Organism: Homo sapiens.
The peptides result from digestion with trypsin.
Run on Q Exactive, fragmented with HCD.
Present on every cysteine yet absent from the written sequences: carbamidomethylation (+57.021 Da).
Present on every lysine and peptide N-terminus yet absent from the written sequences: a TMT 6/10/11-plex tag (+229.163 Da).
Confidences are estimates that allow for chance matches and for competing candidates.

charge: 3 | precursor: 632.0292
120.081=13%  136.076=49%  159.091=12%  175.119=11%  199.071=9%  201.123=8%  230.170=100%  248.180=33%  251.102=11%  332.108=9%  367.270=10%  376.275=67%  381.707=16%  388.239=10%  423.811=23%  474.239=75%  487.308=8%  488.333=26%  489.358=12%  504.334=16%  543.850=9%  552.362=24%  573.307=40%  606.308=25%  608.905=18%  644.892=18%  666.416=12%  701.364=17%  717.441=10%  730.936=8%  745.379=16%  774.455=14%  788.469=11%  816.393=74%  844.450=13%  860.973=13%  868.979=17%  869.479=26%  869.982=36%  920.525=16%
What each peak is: y1 (376.28), y2 (504.33), y6 (920.53), y9^2+ (644.89), b2 (388.24), b3 (606.31), b4^2+ (381.71), y2-NH3 (487.31), b4-NH3 (745.38), b5-NH3 (844.45), Imm-W (159.09), intact tag (230.17)
First choice: SAW(diox)RVISSIEQK (confidence 90%)
Mods: dioxidation on W3
Formula: C78[13C]8H142N20[15N]2O25
Monoisotopic mass: 1893.0726 Da
Precursor error: -3.6 ppm
Bonds covered: 6 of 11
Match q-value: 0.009
Source protein: 14-3-3 protein theta (YWHAQ, P27348)
Residues: 57-68
Precursor neutral mass: 1893.066 Da
Stretches of unproven order: S1-A2, V5-I6, S7-E10